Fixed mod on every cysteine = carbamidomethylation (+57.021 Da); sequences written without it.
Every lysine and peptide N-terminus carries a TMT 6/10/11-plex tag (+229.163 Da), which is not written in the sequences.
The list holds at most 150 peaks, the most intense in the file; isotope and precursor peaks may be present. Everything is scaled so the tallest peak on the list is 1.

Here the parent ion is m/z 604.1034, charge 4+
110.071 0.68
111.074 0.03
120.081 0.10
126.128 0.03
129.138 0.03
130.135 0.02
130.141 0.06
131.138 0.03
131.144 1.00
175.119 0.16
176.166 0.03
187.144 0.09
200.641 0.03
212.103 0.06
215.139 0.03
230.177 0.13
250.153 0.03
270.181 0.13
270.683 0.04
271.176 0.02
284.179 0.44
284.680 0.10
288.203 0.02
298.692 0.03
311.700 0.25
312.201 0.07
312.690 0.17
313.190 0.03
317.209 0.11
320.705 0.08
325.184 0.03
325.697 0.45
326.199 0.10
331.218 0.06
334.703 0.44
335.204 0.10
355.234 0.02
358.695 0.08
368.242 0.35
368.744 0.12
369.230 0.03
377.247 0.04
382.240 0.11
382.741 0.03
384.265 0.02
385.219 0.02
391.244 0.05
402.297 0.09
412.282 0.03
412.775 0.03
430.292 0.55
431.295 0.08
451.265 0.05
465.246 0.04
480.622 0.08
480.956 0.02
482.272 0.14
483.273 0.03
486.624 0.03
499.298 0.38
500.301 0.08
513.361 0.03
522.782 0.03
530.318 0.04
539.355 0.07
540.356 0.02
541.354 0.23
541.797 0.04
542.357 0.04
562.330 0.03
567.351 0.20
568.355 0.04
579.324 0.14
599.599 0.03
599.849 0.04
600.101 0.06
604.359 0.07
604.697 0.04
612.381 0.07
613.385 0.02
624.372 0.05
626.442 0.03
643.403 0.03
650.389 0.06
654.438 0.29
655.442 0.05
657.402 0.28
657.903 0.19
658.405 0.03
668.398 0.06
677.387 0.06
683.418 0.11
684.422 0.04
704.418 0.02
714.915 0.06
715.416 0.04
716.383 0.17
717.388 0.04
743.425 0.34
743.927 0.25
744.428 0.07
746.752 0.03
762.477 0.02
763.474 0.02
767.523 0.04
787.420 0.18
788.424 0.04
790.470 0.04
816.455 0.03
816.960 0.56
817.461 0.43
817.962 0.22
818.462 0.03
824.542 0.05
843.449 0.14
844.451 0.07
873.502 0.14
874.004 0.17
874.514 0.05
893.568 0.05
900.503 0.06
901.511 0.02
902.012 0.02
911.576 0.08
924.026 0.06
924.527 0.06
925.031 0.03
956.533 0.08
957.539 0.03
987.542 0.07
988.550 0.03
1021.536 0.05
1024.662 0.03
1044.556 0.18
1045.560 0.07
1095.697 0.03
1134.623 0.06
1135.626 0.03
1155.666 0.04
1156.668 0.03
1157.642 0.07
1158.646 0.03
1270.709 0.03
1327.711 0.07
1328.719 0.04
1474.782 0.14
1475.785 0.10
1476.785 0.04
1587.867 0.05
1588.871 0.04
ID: SLHTLFGDKLCAIPNLR
P(correct): 0.90
Mods: only the fixed ones | Chemical formula: C103[13C]8H183N27[15N]2O28S | Calculated mass: 2412.3717 Da | Error: +5.3 ppm | Explained intensity: 66% | Backbone bonds with an ion: 15 of 16 | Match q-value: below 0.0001 | Protein match: Albumin (Alb, P07724) | Protein's organism: Mus musculus | Order not shown by the fragments: P14-N15
Peak annotations:
y1	175.119
y2	288.203
y4	499.298
y4 2+	250.153
y5	612.381
y6	683.418
y7	843.449
y8	956.533
y9 2+	657.402
y10 2+	714.915
y11 2+	743.425
y12 2+	816.960
y13 2+	873.502
y14 2+	924.026
b1	317.209
b2	430.292
b3	567.351
b3 2+	284.179
b4	668.398
b4 2+	334.703
b5 2+	391.244
b9 3+	486.624
y2-NH3	271.176
y3-NH3	385.219
y4-NH3	482.272
b2-H2O	412.282
b4-H2O	650.389
b4-H2O 2+	325.697
b5-H2O 2+	382.240
b8-H2O 2+	541.797
a2	402.297
a3	539.355
precursor-H2O 4+	599.599
precursor-NH3 4+	599.849
internal-TL-CO	187.144
internal-PN	212.103
internal-TL	215.139
internal-GDK	530.318
internal-GDKL	643.403
internal-FGDK	677.387
imm(H)	110.071
imm(F)	120.081
reporter ion	126.128
reporter ion	129.138
reporter ion	130.135
reporter ion	130.141
reporter ion	131.138
reporter ion	131.144
imm(H) iso1	111.074
b3 2+ iso1	284.680
b4-H2O 2+ iso1	326.199
b4 2+ iso1	335.204
b5-H2O 2+ iso1	382.741
b2 iso1	431.295
y4-NH3 iso1	483.273
y4 iso1	500.301
a3 iso1	540.356
b3 iso1	568.355
precursor-NH3 4+ iso1	600.101
y5 iso1	613.385
y9 2+ iso1	657.903
y9 2+ iso2	658.405
y6 iso1	684.422
y10 2+ iso1	715.416
y11 2+ iso1	743.927
y11 2+ iso2	744.428
y12 2+ iso1	817.461
y12 2+ iso2	817.962
y12 2+ iso3	818.462
y7 iso1	844.451
y13 2+ iso1	874.004
y14 2+ iso1	924.527
y14 2+ iso2	925.031
y8 iso1	957.539
Another precursor seems to contribute: TPILLGSLAHQIYR (3+, m/z 604.36): y3 451.265, b3 541.354, y4 579.324, b4 654.438, y5 716.383, b5 767.523, y6 787.420, b6 824.542, y7 900.503, b7 911.576, y8 987.542, b8 1024.662, y9 1044.556, b9 1095.697, y10 1157.642

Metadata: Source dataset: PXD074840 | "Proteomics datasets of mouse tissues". Derived from Mus musculus. Digestion enzyme: trypsin. Instrument: Orbitrap Exploris 240, HCD.